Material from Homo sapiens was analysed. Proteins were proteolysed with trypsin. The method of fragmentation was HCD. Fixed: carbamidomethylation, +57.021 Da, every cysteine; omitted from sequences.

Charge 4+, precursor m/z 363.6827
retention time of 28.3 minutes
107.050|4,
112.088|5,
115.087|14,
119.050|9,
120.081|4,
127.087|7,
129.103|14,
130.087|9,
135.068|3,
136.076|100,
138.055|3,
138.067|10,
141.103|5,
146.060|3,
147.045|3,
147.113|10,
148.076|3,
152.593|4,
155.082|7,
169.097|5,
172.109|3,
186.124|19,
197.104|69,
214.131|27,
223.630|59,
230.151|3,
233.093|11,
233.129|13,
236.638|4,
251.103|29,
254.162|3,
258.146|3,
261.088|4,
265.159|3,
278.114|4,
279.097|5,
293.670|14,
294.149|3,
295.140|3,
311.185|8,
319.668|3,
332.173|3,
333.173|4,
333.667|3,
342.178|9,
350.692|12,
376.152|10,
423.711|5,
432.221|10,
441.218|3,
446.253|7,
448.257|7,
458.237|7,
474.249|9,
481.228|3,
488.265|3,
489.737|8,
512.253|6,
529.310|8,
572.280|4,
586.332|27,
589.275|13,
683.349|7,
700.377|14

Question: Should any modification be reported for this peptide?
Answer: None.

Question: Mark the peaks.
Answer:
m/z 147.113: y1
m/z 529.310: y4
m/z 265.159: y4++
m/z 586.332: y5
m/z 293.670: y5++
m/z 700.377: y6
m/z 350.692: y6++
m/z 432.221: y7++
m/z 489.737: y8++
m/z 214.131: b2
m/z 311.185: b3
m/z 474.249: b4
m/z 589.275: b5
m/z 295.140: b5++
m/z 129.103: y1-H2O
m/z 130.087: y1-NH3
m/z 258.146: y2-H2O
m/z 683.349: y6-NH3
m/z 342.178: y6-NH3++
m/z 423.711: y7-NH3++
m/z 481.228: y8-NH3++
m/z 197.104: b2-NH3
m/z 446.253: a4
m/z 127.087: GP-CO internal
m/z 155.082: GP internal
m/z 251.103: YD-CO internal
m/z 254.162: RP internal
m/z 278.114: YN internal
m/z 279.097: YD internal
m/z 376.152: PYD internal
m/z 112.088: Imm-R-NH3
m/z 136.076: Imm-Y

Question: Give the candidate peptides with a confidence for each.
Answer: GRPYDYNGPREK (0.99)

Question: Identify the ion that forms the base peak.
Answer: m/z: 136.076 | Ion: Imm-Y | Description: the immonium ion of tyrosine

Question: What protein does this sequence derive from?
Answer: Protein disulfide-isomerase A4 (PDIA4, P13667), residues 261 to 272.